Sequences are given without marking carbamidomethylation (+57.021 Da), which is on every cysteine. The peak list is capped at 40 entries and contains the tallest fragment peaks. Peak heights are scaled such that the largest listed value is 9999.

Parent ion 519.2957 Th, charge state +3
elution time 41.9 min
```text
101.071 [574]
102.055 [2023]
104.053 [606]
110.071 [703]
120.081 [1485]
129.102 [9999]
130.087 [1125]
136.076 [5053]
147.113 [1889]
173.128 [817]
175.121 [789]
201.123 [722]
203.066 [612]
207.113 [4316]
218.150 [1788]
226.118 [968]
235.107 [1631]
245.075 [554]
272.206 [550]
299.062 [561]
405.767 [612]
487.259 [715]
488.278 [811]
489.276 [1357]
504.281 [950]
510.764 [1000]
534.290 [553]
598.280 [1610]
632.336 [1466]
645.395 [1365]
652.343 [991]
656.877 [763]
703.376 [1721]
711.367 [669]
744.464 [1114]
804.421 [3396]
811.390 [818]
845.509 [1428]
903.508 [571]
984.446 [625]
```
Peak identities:
y1: 147.113
y5: 645.395
y6: 744.464
y7: 845.509
y11 2+: 656.877
b5: 598.280
b6: 711.367
y1-H2O: 129.102
y1-NH3: 130.087
b2-H2O: 226.118
imm. Q: 101.071
imm. E: 102.055
Proposed sequence: KDPQELTVEQKLK
Conf.: high, 99%
Runners-up: -
Mods: none
Theoretical neutral mass: 1554.8617 Da
Precursor mass error: +2.3 ppm
Explained intensity: 40%
Bond coverage: 6 of 12
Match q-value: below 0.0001
Observed mass: 1554.865 Da
Residues the ladder does not order: K1-D2, P3-E5, E9-L12

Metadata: Proteolytic enzyme: trypsin. Acquired on Orbitrap Exploris 480 with HCD.